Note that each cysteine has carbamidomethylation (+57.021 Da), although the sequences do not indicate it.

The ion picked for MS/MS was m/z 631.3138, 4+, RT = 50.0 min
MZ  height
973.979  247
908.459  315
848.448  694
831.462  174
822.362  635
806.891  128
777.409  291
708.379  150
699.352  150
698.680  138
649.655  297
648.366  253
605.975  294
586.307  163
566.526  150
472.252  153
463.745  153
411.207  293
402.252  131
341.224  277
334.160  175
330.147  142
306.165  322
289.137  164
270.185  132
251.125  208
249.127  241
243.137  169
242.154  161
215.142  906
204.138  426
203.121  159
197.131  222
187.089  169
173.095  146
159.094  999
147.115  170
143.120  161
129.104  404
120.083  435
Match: EIWFMGVDRDQADQGEVKVDGK - high, 90%
Mods: none; Backbone bonds with an ion: 7 of 21; Protein match: BMP family ABC transporter substrate-binding protein (nupN, A0A1D2KQK5); Residues: 254-275; Protein's organism: Brochothrix thermosphacta
Assignments:
159.094	imm W
215.142	a(2)
120.083	imm F
204.138	y(2)
129.104	y(1)-18
306.165	internal WF-28
908.459	y(17)^2
649.655	y(18)^3
605.975	y(17)^3
411.207	b(3)-18
973.979	y(18)^2
334.160	internal WF
831.462	y(8)
147.115	y(1)
243.137	b(2)
698.680	y(19)^3

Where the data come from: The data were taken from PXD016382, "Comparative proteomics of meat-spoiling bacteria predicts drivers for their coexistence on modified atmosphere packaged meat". Sample details: material: bacterial cells; medium: meat simulation medium; time: exponential growth phase. Proteolysis: trypsin. Instrument and fragmentation method: Q Exactive HF-X, HCD.